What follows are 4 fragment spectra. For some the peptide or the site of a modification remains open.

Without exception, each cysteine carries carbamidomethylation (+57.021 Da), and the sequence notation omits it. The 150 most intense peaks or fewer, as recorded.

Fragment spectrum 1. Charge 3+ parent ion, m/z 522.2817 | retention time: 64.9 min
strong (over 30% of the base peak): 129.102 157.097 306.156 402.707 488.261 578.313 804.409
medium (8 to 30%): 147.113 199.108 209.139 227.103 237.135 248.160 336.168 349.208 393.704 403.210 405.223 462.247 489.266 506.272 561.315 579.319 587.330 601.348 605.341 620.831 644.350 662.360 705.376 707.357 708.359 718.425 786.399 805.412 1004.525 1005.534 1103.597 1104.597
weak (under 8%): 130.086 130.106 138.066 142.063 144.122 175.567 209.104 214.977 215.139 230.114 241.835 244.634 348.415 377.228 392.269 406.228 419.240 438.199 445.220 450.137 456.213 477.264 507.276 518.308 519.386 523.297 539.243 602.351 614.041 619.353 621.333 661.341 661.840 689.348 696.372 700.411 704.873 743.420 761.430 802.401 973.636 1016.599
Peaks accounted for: 129.102 is a1; 804.409 is y7; 402.707 is y7^2; 306.156 is internal-PAH; 578.313 is y5; 157.097 is b1; 805.412 is y7+i; 707.357 is y6; 403.210 is y7^2+i; 1004.525 is y9; 405.223 is internal-PAHV; 506.272 is internal-PAHVT; 393.704 is y7-H2O^2; 147.113 is y1; 644.350 is b6-H2O; 227.103 is internal-PE; 786.399 is y7-H2O; 708.359 is y6+i; 1103.597 is y10; 237.135 is internal-HV; 605.341 is internal-PAHVTV; 620.831 is y11^2; 579.319 is y5+i; 199.108 is internal-PE-CO; 1005.534 is y9+i; 705.376 is y13^2+i; 349.208 is y3; 248.160 is y2; 561.315 is b5; 462.247 is b4; 209.139 is internal-HV-CO; 1104.597 is y10+i; 662.360 is b6; 477.264 is y4; 209.104 is internal-AH; 507.276 is internal-PAHVT+i; 689.348 is y6-H2O; 621.333 is y11^2+i; 704.873 is y13^2; 130.106 is a1+i; 743.420 is b7-H2O; 406.228 is internal-PAHV+i; 230.114 is internal-TQ; 761.430 is b7; 130.086 is y1-NH3
Proposed peptides:
1. (carb)-LPAHVTVPETQTTK (0.85)
2. none of these (0.15)
Chemical formula: C68H113N19O23; Share of listed intensity explained: 76%; From protein: Protein purity of essence (LOC113494523, A0A7E5VK81); Order not shown by the fragments: P2-A3

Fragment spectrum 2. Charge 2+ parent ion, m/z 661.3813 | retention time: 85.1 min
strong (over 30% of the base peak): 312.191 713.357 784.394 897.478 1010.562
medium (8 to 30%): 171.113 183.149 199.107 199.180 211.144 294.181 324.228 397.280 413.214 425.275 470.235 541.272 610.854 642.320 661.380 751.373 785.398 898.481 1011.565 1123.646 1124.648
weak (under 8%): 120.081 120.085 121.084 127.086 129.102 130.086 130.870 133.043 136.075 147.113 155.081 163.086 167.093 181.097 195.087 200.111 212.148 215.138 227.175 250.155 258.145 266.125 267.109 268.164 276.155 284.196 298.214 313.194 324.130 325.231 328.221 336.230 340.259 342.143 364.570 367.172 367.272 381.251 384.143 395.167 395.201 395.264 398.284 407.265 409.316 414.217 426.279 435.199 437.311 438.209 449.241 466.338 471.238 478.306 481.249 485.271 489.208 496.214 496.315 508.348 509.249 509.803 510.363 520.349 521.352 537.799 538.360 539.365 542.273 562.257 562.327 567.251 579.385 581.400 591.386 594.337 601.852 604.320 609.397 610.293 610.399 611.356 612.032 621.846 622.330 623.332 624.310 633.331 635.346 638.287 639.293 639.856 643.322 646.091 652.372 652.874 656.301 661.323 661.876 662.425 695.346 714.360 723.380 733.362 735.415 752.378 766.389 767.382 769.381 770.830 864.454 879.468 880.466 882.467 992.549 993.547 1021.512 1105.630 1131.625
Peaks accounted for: 897.478 is y9; 312.191 is b3; 784.394 is y8; 1010.562 is y10; 713.357 is y7; 898.481 is y9+i; 425.275 is b4; 199.107 is b2; 1123.646 is y11; 171.113 is a2; 642.320 is y6; 785.398 is y8+i; 211.144 is internal-PL; 397.280 is a4; 324.228 is internal-PLI; 470.235 is y4; 1011.565 is y10+i; 661.380 is precursor^2; 183.149 is internal-PL-CO; 541.272 is y5; 294.181 is b3-H2O; 199.180 is internal-LI-CO; 413.214 is y3; 610.854 is y12^2; 1124.648 is y11+i; 714.360 is y7+i; 538.360 is b5; 227.175 is internal-LI; 661.876 is precursor^2+i; 879.468 is y9-H2O; 520.349 is b5-H2O; 313.194 is b3+i; 766.389 is y8-H2O; 437.311 is internal-PLIL; 609.397 is b6; 407.265 is b4-H2O; 611.356 is y12^2+i; 147.113 is y1; 643.322 is y6+i; 426.279 is b4+i; 129.102 is y1-H2O; 695.346 is y7-H2O; 591.386 is b6-H2O; 992.549 is y10-H2O; 510.363 is a5; 652.372 is precursor-H2O^2; 276.155 is y2; 130.086 is y1-NH3; 267.109 is internal-HE; 880.466 is y9-H2O+i; 258.145 is y2-H2O; 398.284 is a4+i; 449.241 is y9^2; 508.348 is internal-PLILA; 340.259 is internal-LIL; 542.273 is y5+i; 581.400 is a6; 601.852 is y12-H2O^2; 395.167 is internal-AGHE; 471.238 is y4+i; 367.172 is internal-TAGH; 324.130 is internal-GHE; 652.874 is precursor-H2O^2+i; 521.352 is b5-H2O+i; 539.365 is b5+i; 325.231 is internal-PLI+i; 200.111 is b2+i; 624.310 is y6-H2O; 610.399 is b6+i; 562.327 is y11^2; 195.087 is internal-GH; 414.217 is y3+i; 167.093 is internal-GH-CO; 212.148 is internal-PL+i; 993.547 is y10-H2O+i; 579.385 is internal-PLILAA; 1105.630 is y11-H2O; 181.097 is b2-H2O; 284.196 is a3; 298.214 is internal-ILA; 395.201 is y3-H2O; 266.125 is internal-AGH
Proposed peptides:
1. TPLILAATAGHEK (0.90)
Chemical formula: C59H100N16O18; Share of listed intensity explained: 88%; From protein: Ankyrin repeat domain-containing protein 17 isoform X1 (LOC113496677, A0A7E5VUF2); Termini: one end was not made by the enzyme; Order not shown by the fragments: none

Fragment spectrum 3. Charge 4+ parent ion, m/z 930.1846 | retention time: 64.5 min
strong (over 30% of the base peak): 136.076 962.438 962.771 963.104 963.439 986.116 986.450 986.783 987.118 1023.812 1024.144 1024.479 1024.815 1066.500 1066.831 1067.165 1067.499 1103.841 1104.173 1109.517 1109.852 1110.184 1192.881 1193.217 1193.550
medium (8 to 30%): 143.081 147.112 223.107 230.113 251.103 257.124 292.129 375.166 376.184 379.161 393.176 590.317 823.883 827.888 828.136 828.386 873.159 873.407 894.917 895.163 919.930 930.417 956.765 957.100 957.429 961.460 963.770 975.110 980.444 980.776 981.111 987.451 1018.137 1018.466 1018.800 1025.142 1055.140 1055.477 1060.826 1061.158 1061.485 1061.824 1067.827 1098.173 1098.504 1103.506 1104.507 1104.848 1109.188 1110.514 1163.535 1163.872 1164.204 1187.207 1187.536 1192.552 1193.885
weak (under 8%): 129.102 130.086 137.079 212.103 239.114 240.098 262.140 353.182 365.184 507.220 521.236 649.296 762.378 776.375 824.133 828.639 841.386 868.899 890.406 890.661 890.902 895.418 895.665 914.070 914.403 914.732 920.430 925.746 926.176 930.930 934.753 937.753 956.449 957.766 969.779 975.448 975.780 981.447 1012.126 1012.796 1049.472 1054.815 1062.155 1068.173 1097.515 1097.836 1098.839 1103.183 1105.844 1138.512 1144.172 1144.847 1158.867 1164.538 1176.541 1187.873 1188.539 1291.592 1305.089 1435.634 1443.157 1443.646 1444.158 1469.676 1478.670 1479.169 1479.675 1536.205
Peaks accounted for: 986.450 is y25^3+i; 986.783 is y25^3+2i; 1024.144 is y26^3+i; 1066.831 is y27^3+i; 136.076 is Y immonium; 1067.165 is y27^3+2i; 962.771 is y24^3+i; 986.116 is y25^3; 963.104 is y24^3+2i; 962.438 is y24^3; 1024.479 is y26^3+2i; 1193.217 is y30^3+2i; 1023.812 is y26^3; 1192.881 is y30^3+i; 1066.500 is y27^3; 1109.517 is y28^3+i; 1109.852 is y28^3+2i; 1193.550 is y30^3+3i; 1067.499 is y27^3+3i; 987.118 is y25^3+3i; 963.439 is y24^3+3i; 1110.184 is y28^3+3i; 1024.815 is y26^3+3i; 143.081 is b1; 230.113 is b2; 1163.872 is y29^3+i; 1109.188 is y28^3; 376.184 is y3; 379.161 is internal-SYQ; 375.166 is b3-H2O; 223.107 is internal-SY-CO; 1164.204 is y29^3+2i; 292.129 is internal-YQ; 1192.552 is y30^3; 257.124 is internal-QQ; 147.112 is y1; 961.460 is y9; 393.176 is b3; 1163.535 is y29^3; 251.103 is internal-SY; 590.317 is y5; 262.140 is y2; 507.220 is internal-SYQQ; 649.296 is b5; 1444.158 is y24^2+2i; 1443.646 is y24^2+i; 129.102 is y1-H2O; 762.378 is b6; 1478.670 is y25^2; 776.375 is y7; 130.086 is y1-NH3; 1479.675 is y25^2+2i; 521.236 is b4; 1164.538 is y29^3+3i; 1479.169 is y25^2+i; 212.103 is b2-H2O; 1443.157 is y24^2; 1469.676 is y25-H2O^2; 365.184 is a3; 137.079 is Y immonium+i
Proposed peptides:
1. (carb)-VSYQQIAPHMTRQFQSRCPTCHGQGETINDK (0.40)
2. none of these (0.60)

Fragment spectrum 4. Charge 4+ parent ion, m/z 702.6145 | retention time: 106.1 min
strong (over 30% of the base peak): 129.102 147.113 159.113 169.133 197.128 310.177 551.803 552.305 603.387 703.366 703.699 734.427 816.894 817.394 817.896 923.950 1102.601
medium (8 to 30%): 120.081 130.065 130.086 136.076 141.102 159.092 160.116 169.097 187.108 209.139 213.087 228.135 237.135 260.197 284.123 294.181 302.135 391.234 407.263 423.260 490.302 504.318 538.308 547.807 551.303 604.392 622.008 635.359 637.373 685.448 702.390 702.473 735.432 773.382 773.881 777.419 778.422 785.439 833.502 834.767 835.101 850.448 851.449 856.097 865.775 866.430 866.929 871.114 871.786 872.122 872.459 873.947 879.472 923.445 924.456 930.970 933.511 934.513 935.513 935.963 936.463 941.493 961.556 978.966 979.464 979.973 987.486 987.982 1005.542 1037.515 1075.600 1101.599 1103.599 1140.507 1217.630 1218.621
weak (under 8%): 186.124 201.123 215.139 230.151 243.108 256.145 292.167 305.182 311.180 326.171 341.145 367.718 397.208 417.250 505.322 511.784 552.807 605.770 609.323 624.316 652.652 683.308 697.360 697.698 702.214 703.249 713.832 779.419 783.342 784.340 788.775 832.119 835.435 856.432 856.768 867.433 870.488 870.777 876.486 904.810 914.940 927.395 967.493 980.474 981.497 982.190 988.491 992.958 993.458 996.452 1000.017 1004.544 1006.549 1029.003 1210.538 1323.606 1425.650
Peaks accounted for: 129.102 is y1-H2O; 734.427 is b7; 817.394 is y13^2+i; 169.133 is a2; 816.894 is y13^2; 603.387 is b6; 147.113 is y1; 310.177 is y2; 923.950 is y15^2+i; 817.896 is y13^2+2i; 197.128 is b2; 924.456 is y15^2+2i; 923.445 is y15^2; 130.086 is y1-NH3; 866.929 is y14^2+i; 833.502 is b8; 735.432 is b7+i; 120.081 is F immonium; 391.234 is b4; 635.359 is internal-PPPVIM; 504.318 is internal-PPPVI; 979.464 is y16-NH3^2+i; 978.966 is y16-NH3^2; 136.076 is Y immonium; 987.486 is y16^2; 423.260 is y3; 850.448 is y7; 866.430 is y14^2; 490.302 is b5; 987.982 is y16^2+i; 604.392 is b6+i; 294.181 is b3; 159.092 is W immonium; 773.881 is y12^2+i; 773.382 is y12^2; 538.308 is internal-PPVIM; 979.973 is y16-NH3^2+2i; 851.449 is y7+i; 961.556 is b9; 637.373 is internal-PPVIMV; 1075.600 is b10; 407.263 is internal-PPVI; 871.114 is y22^3+i; 988.491 is y16^2+2i; 867.433 is y14^2+2i; 311.180 is y2+i; 505.322 is internal-PPPVI+i; 292.167 is y2-H2O; 980.474 is y16-NH3^2+3i; 870.777 is y22^3; 914.940 is y15-NH3^2
Proposed peptides:
1. VPPPVIMVQNVSFRYNDSGPWIYK as its M+1 isotope (0.90)
2. PVPPVIMVQNVSFRYNDSGPWIYK as its M+1 isotope (0.10)
The order of two neighbouring residues is in doubt.
Chemical formula: C132H196N32O34S; Share of listed intensity explained: 48%; From protein: ATP-binding cassette sub-family F member 2 (LOC113499837, A0A7E5W7J7); Order not shown by the fragments: V1-P2, F13-D17, S18-W21

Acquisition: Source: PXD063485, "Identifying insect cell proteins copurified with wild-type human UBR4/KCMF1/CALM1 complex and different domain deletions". The sample was obtained from Trichoplusia ni. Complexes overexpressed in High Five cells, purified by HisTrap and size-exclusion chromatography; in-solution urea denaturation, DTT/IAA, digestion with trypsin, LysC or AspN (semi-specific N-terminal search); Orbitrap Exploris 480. Sample details: strain: High Five cells; material: purified recombinant human UBR4/KCMF1/CALM1 complex with copurified insect proteins; extract: HisTrap affinity and size-exclusion purification. The proteins had been digested by trypsin. MS instrument: Orbitrap Exploris 480 | fragmentation: HCD.